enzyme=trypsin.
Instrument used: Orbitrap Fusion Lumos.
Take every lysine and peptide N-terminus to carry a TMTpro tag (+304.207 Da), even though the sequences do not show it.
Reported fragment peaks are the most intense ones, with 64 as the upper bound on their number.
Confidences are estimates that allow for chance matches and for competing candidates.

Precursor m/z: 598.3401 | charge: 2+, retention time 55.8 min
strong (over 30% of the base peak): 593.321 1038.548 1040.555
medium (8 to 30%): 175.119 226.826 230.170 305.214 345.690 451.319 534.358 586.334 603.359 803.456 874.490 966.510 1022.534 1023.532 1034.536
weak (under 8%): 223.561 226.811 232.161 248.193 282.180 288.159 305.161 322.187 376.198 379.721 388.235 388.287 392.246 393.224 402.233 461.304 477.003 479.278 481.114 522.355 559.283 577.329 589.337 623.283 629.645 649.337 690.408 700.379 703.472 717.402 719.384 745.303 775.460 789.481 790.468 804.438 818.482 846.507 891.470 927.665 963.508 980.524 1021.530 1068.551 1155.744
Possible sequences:
1. SSNPLAFR	0.99
Chemical formula: C47[13C]7H87N13[15N]2O15
Precursor error: -2.1 ppm
Intensity explained: 28%
Cleavages seen: 6 of 7
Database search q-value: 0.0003
Measured neutral mass: 1194.666 Da
Residues the ladder does not order: P4-L5
Marked peaks:
175.119,y1+
282.180,PLA internal
305.161,y2-NH3+
305.214,whole tag
322.187,y2+
376.198,y3-NH3+
392.246,b1+
393.224,y3+
479.278,b2+
586.334,y5-NH3+
589.337,prec-H2O++
593.321,b3+
603.359,y5+
700.379,y6-NH3+
717.402,y6+
775.460,a5+
803.456,b5+
804.438,y7+
874.490,b6+